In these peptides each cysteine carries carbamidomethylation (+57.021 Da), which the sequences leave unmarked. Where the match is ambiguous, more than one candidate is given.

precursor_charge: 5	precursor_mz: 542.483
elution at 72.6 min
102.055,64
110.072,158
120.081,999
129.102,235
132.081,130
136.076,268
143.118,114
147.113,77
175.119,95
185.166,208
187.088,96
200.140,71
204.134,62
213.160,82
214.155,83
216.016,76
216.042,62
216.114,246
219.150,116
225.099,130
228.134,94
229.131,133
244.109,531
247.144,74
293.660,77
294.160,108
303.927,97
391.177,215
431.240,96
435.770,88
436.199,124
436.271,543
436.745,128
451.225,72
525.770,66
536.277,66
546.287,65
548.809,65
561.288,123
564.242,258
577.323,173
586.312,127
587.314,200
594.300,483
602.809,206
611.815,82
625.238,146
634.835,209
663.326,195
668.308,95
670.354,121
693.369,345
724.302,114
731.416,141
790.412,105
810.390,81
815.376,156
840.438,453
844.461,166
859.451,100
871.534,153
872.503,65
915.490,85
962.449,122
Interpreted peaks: y1 147.113, y2 204.134, y5 546.287, y10 2+ 548.809, y11 2+ 577.323, y12 2+ 634.835, y13 2+ 670.354, b2 225.099, b9 2+ 525.770, b10 2+ 561.288, b11 2+ 611.815, y1-H2O 129.102, b11-H2O 2+ 602.809, immonium E 102.055, immonium H 110.072, immonium F 120.081, immonium Y 136.076
Likeliest peptide: SHIEIIHGYATFADGPRPTVEVNGK, 90%
PTMs: none
Explained intensity: 30%
Bonds covered: 11 of 24
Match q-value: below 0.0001
Species: Mus musculus

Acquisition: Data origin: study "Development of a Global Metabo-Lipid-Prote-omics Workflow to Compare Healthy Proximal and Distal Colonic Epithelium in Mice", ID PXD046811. The specimen is from Mus musculus. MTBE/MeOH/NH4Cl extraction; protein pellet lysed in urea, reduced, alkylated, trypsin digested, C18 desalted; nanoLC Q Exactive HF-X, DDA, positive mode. Sample conditions: genotype: wild type; health: healthy. Proteins were subjected to digestion with trypsin. Peptides were fragmented with HCD and the spectra were recorded on Q Exactive HF-X.